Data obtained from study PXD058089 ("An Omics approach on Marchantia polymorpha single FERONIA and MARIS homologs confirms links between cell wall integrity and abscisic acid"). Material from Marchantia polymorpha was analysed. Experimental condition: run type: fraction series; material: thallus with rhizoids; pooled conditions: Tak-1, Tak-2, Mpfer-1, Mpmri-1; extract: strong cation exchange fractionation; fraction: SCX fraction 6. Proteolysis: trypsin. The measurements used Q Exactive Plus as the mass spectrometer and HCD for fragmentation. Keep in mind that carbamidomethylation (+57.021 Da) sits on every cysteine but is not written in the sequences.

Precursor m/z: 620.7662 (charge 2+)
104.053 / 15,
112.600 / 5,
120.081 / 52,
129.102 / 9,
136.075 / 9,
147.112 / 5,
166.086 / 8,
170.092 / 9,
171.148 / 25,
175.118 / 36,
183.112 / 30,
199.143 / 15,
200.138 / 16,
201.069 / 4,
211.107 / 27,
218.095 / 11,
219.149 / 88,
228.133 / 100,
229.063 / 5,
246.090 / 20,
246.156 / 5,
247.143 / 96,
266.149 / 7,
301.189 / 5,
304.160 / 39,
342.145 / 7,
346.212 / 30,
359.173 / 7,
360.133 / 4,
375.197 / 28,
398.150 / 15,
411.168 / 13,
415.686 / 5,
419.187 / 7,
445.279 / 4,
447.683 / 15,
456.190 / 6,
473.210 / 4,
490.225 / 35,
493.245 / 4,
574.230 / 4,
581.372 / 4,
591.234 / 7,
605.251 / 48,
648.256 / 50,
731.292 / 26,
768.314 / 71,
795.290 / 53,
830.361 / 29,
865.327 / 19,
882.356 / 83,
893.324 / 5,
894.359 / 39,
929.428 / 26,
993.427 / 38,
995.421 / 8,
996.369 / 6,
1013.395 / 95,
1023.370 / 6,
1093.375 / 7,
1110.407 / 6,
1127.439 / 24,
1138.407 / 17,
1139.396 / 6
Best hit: LNMNYDDAER
Chance of being right: 0.99
Mods: none
Theoretical neutral mass: 1239.5190 Da
Backbone bonds with an ion: 9 of 9
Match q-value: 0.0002
Protein: Eukaryotic translation initiation factor 3 subunit E (AXG93_3960s1480, A0A176VI58)
Residues: 365-374
Species: Marchantia polymorpha
Precursor neutral mass: 1239.518 Da
Matched peaks:
104.053 / 15 [immonium M],
112.600 / 5 [unknown],
120.081 / 52 [unknown],
129.102 / 9 [unknown],
136.075 / 9 [immonium Y],
147.112 / 5 [unknown],
166.086 / 8 [unknown],
170.092 / 9 [unknown],
171.148 / 25 [unknown],
175.118 / 36 [y_1],
183.112 / 30 [unknown],
199.143 / 15 [unknown],
200.138 / 16 [a_2],
201.069 / 4 [unknown],
211.107 / 27 [b_2-NH3],
218.095 / 11 [internal-NM-CO],
219.149 / 88 [unknown],
228.133 / 100 [b_2],
229.063 / 5 [unknown],
246.090 / 20 [internal-NM],
246.156 / 5 [unknown],
247.143 / 96 [unknown],
266.149 / 7 [unknown],
301.189 / 5 [unknown],
304.160 / 39 [y_2],
342.145 / 7 [b_3-NH3],
346.212 / 30 [unknown],
359.173 / 7 [b_3],
360.133 / 4 [internal-NMN],
375.197 / 28 [y_3],
398.150 / 15 [unknown],
411.168 / 13 [unknown],
415.686 / 5 [unknown],
419.187 / 7 [unknown],
445.279 / 4 [unknown],
447.683 / 15 [unknown],
456.190 / 6 [b_4-NH3],
473.210 / 4 [unknown],
490.225 / 35 [y_4],
493.245 / 4 [unknown],
574.230 / 4 [unknown],
581.372 / 4 [unknown],
591.234 / 7 [unknown],
605.251 / 48 [y_5],
648.256 / 50 [unknown],
731.292 / 26 [unknown],
768.314 / 71 [y_6],
795.290 / 53 [unknown],
830.361 / 29 [unknown],
865.327 / 19 [y_7-NH3],
882.356 / 83 [y_7],
893.324 / 5 [unknown],
894.359 / 39 [unknown],
929.428 / 26 [unknown],
993.427 / 38 [unknown],
995.421 / 8 [unknown],
996.369 / 6 [y_8-NH3],
1013.395 / 95 [y_8],
1023.370 / 6 [unknown],
1093.375 / 7 [unknown],
1110.407 / 6 [y_9-NH3],
1127.439 / 24 [y_9],
1138.407 / 17 [unknown],
1139.396 / 6 [unknown]